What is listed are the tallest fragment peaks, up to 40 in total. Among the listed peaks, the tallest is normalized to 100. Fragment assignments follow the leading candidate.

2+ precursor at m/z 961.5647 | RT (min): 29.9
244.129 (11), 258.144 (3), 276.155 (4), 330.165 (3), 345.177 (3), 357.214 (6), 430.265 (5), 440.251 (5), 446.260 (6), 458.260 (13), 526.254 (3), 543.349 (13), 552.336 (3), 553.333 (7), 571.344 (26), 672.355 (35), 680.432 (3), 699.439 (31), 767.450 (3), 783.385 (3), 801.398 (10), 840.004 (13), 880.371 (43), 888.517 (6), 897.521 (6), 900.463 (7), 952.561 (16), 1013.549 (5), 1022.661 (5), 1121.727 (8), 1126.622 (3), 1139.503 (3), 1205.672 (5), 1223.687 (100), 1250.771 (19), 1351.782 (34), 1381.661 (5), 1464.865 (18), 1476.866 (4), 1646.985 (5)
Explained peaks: y2 (276.155) | y4 (446.260) | y6 (672.355) | y7 (801.398) | y8 (900.463) | y9 (1013.549) | y11 (1223.687) | y12 (1351.782) | y13 (1464.865) | y15++ (840.004) | y16++ (897.521) | b2 (244.129) | b3 (345.177) | b4 (458.260) | b5 (571.344) | b6 (699.439) | b9 (1022.661) | b10 (1121.727) | b11 (1250.771) | b13 (1476.866) | b14++ (767.450) | b15 (1646.985) | b16++ (888.517) | y2-H2O (258.144) | y7-H2O (783.385) | y11-H2O (1205.672) | b4-H2O (440.251) | b5-H2O (553.333) | a4 (430.265) | a5 (543.349) | parent-H2O++ (952.561) | int(DTI) (330.165) | int(PEGLE) (526.254) | int(PLLVE) (552.336)
Top hit: KDTIIKPLLVEPEGLEK
Confidence: secure
Runners-up: none
Chemical formula: C88H152N20O27
Calculated monoisotopic mass: 1921.1136 Da
Bonds covered: 14 of 16
Taxon: Bos taurus
Residues whose order the peaks leave open: P7-L8, P12-E13

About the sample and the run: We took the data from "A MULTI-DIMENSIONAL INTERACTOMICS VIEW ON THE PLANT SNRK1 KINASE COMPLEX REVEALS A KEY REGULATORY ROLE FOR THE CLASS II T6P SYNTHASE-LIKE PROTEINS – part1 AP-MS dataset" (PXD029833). Organism of origin: Arabidopsis thaliana. The sample was digested using trypsin.